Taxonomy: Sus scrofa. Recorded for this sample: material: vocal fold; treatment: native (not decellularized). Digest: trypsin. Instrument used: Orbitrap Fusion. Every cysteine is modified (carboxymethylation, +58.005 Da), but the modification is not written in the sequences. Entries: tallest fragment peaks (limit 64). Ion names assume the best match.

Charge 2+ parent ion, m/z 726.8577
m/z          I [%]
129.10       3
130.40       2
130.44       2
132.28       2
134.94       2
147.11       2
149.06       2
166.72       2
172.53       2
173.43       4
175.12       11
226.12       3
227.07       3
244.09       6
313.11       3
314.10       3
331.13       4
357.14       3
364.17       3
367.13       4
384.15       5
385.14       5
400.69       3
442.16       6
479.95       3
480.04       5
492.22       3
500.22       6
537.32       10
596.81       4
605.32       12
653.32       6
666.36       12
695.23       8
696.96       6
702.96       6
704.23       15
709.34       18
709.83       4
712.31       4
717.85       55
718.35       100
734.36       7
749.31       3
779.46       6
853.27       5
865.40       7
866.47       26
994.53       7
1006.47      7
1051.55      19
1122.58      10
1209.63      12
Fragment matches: 175.12 y1, 227.07 b2-NH3, 244.09 b2, 313.11 b3-H2O, 314.10 b3-NH3, 384.15 b4-H2O, 385.14 b4-NH3, 442.16 b5-NH3, 537.32 y4, 596.81 y11-NH3 2+, 605.32 y11 2+, 666.36 y5, 717.85 p-H2O 2+, 718.35 p-NH3 2+, 779.46 y6, 866.47 y7, 994.53 y8, 1051.55 y9, 1122.58 y10, 1209.63 y11
Ranking:
* QDSAGQSLESFKR | 0.99
Theoretical neutral mass: 1451.7005 Da
Error: +0.3 ppm
Bond coverage: 9 of 12
Neutral mass: 1451.701 Da
Order not fixed by the main ion series: Q1-D2, S10-K12